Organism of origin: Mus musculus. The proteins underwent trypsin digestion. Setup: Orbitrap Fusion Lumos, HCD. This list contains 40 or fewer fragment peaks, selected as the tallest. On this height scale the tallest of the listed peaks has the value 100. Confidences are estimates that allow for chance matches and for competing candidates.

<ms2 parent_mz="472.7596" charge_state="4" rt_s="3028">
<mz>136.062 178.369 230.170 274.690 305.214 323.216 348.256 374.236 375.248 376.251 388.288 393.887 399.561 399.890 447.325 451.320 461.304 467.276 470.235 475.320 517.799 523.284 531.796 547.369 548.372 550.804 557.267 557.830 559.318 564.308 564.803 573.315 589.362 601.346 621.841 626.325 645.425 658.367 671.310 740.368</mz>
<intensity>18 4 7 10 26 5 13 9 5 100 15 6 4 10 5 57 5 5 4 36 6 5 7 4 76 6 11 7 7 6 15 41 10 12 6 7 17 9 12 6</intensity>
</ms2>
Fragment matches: 274.690 [y2^2]; 305.214 [whole tag]; 323.216 [y3^2]; 348.256 [a1]; 376.251 [b1]; 447.325 [a2]; 451.320 [y1]; 467.276 [b6^2]; 475.320 [b2]; 523.284 [b7-17^2]; 531.796 [b7^2]; 548.372 [y2]; 557.830 [y7-98^2]; 573.315 [b8-98^2]; 589.362 [b3]; 601.346 [y8-98^2]; 621.841 [b9-98^2]; 645.425 [y3]; 658.367 [y9-98^2]
Interpretation: (tmtpro)-AVNSTRET(ph)PPK(tmtpro) (fairly confident)
Mods: a TMTpro tag on the N-terminus, phosphorylation on T8 and a TMTpro tag on K11 | Formula: C66[13C]14H137N18[15N]4O27P | Mass error: -1.0 ppm | Bonds covered: 8 of 10 | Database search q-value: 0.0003 | Protein match: Heterochromatin protein 1-binding protein 3 (Hp1bp3, Q3TEA8) | Measured neutral mass: 1887.009 Da